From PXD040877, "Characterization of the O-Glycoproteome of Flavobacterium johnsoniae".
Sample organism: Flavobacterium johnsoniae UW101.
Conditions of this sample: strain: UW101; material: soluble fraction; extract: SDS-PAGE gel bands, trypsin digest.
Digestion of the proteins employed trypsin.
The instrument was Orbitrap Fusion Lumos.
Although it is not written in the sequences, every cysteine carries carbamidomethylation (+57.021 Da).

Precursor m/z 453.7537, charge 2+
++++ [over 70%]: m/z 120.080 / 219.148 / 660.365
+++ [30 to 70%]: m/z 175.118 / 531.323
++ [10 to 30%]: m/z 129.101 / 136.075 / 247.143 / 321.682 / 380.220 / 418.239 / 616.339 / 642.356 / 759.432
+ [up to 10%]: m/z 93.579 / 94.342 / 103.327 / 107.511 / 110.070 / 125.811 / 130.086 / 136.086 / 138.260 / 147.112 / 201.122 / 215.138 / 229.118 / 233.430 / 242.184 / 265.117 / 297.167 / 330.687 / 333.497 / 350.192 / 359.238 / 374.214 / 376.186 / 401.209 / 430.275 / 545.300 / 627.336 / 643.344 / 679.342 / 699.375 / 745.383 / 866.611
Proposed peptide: FVELKDR
Posterior probability: 0.99
PTMs: none | Formula: C41H67N11O12 | Monoisotopic mass: 905.4971 Da | Explained intensity: 75% | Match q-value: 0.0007 | Protein match: DNA-directed RNA polymerase subunit beta (rpoB, A5FIJ3) | Position in protein: 927-933 | Protein's organism: Flavobacterium johnsoniae
Interpreted peaks: [(120.08, "imm F"), (175.12, "y(1)+"), (201.12, "VE-CO internal"), (219.15, "a(2)+"), (229.12, "VE internal"), (242.18, "LK internal"), (247.14, "b(2)+"), (321.68, "y(5)-H2O++"), (330.69, "y(5)++"), (376.19, "b(3)+"), (380.22, "y(6)++"), (401.21, "y(3)-NH3+"), (418.24, "y(3)+"), (531.32, "y(4)+"), (642.36, "y(5)-H2O+"), (643.34, "y(5)-NH3+"), (660.37, "y(5)+"), (759.43, "y(6)+")]